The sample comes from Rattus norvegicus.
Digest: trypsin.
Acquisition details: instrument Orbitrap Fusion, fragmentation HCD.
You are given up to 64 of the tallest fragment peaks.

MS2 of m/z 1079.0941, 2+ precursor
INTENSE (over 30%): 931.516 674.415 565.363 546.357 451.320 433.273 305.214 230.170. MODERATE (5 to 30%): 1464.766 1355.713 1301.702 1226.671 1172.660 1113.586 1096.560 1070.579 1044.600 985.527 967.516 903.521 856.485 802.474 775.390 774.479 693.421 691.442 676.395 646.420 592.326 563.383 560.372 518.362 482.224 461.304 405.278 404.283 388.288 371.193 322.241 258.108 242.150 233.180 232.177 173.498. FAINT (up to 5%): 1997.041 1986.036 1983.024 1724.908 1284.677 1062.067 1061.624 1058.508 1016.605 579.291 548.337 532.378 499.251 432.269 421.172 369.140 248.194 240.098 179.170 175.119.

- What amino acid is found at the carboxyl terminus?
  Lysine (K)

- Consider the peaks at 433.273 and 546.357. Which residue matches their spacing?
  With a residue mass of 113.084, leucine or isoleucine (L/I) matches the gap of 113.084.

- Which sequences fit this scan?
  #1 (+304.21)-QLQQELQEYQNK(+304.21) [0.99]

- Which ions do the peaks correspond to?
  240.098 (int. QE-H2O) | 242.150 (int. LQ) | 258.108 (int. QE) | 305.214 (tag ion) | 371.193 (int. QEL) | 405.278 (a1) | 421.172 (int. QEY) | 433.273 (b1) | 451.320 (y1) | 499.251 (int. LQQE) | 518.362 (a2) | 546.357 (b2) | 548.337 (y2-NH3) | 565.363 (y2) | 646.420 (a3) | 674.415 (b3) | 676.395 (y3-NH3) | 693.421 (y3) | 774.479 (a4) | 802.474 (b4) | 856.485 (y4) | 903.521 (a5) | 931.516 (b5) | 967.516 (y5-H2O) | 985.527 (y5) | 1016.605 (a6) | 1044.600 (b6) | 1070.579 (prec-NH3++) | 1096.560 (y6-NH3) | 1113.586 (y6) | 1172.660 (b7) | 1226.671 (y7) | 1284.677 (b8-NH3) | 1301.702 (b8) | 1355.713 (y8) | 1464.766 (b9) | 1724.908 (y11)

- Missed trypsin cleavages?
  There are none.